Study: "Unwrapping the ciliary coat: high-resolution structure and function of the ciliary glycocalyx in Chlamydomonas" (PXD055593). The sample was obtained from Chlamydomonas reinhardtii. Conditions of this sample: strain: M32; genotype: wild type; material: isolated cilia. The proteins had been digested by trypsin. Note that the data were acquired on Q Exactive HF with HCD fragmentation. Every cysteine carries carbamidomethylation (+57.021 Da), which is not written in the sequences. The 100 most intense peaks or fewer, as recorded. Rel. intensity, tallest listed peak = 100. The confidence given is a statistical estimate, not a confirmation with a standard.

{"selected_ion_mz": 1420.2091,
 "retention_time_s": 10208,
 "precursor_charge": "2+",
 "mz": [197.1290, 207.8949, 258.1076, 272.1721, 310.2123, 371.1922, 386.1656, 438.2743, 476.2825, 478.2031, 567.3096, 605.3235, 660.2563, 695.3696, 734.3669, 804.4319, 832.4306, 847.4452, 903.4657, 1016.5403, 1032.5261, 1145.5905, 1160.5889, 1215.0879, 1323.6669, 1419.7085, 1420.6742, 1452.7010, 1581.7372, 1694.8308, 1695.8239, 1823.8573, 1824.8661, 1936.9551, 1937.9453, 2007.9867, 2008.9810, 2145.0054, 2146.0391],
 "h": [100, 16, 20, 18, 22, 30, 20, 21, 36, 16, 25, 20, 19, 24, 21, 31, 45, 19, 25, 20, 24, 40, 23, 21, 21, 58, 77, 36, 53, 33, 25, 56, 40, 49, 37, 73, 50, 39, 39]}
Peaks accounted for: 197.1290 is b2 | 258.1076 is internal-QE | 310.2123 is b3 | 371.1922 is internal-LQE | 386.1656 is internal-QEQ | 438.2743 is b4 | 476.2825 is y4 | 567.3096 is b5 | 605.3235 is y5 | 695.3696 is b6 | 734.3669 is y6 | 804.4319 is a7 | 832.4306 is b7 | 847.4452 is y7 | 903.4657 is b8 | 1016.5403 is b9 | 1032.5261 is y9 | 1145.5905 is b10 | 1160.5889 is y10 | 1323.6669 is y11 | 1452.7010 is y12 | 1581.7372 is y13 | 1694.8308 is y14 | 1695.8239 is y14+i | 1823.8573 is y15 | 1824.8661 is y15+i | 1936.9551 is y16 | 1937.9453 is y16+i | 2007.9867 is y17 | 2008.9810 is y17+i | 2145.0054 is y18
Potential peptides:
1) PVLQEQHALEIEEYQNAIEETVTR (very high, 99%)
Theoretical neutral mass: 2838.4036 Da
Precursor error: +0.0 ppm
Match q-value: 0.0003
Protein: Uncharacterized protein (CHLRE_12g531800v5, A8IVW2)
Protein positions: 72-95
Precursor neutral mass: 2838.404 Da
Peptide ends: one end was not made by the enzyme